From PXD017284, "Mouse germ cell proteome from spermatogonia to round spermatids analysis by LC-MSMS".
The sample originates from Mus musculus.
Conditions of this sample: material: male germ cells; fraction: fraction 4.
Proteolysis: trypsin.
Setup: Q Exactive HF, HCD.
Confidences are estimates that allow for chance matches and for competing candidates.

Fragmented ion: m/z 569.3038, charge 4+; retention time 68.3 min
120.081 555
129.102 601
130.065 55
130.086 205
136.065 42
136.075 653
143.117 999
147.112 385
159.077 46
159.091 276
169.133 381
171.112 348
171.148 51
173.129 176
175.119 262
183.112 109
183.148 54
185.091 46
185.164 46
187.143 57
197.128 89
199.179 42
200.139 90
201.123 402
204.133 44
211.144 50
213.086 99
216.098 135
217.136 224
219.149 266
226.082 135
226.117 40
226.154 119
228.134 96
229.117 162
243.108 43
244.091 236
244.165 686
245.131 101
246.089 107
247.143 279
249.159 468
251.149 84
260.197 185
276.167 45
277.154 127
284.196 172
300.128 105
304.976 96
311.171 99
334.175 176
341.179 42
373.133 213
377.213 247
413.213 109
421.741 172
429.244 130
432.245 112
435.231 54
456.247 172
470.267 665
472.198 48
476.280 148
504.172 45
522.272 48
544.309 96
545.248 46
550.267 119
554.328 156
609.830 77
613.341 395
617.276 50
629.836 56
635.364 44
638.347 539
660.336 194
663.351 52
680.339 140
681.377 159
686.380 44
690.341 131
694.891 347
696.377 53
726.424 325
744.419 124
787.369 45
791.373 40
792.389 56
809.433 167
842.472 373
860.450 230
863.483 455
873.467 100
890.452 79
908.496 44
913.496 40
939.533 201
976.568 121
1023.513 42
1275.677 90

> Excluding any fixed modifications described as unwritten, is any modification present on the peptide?
Negative.

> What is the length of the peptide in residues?
Its length is 20 residues.

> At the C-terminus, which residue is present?
Arginine (R)

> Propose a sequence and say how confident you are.
GILMNEEVLGNQIHLHVTTR - very strong, 99%

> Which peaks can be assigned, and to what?
143.117 (a2), 171.112 (b2), 175.119 (y1), 276.167 (y2), 284.196 (b3), 300.128 (GNQ internal), 373.133 (NEE internal), 377.213 (y3), 413.213 (LGNQ internal), 432.245 (y7(2+)), 476.280 (y4), 504.172 (MNEE internal), 544.309 (y9-17(2+)), 613.341 (y5), 629.836 (y11-17(2+)), 638.347 (y11(2+)), 686.380 (y12-17(2+)), 694.891 (y12(2+)), 726.424 (y6), 744.419 (y13(2+)), 787.369 (b7), 863.483 (y7), 873.467 (y15(2+)), 976.568 (y8)

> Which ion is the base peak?
At m/z 143.117: a2, corresponding to the first 2 residues (GI), charge 1+, minus CO.

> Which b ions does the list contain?
b2, b3 and b7.

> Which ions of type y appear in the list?
y1, y2, y3, y4, y5, y6, y7, y8, y11, y12, y13 and y15.

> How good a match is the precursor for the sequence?
Calculation gives m/z 569.3060, hence an error of -3.9 ppm.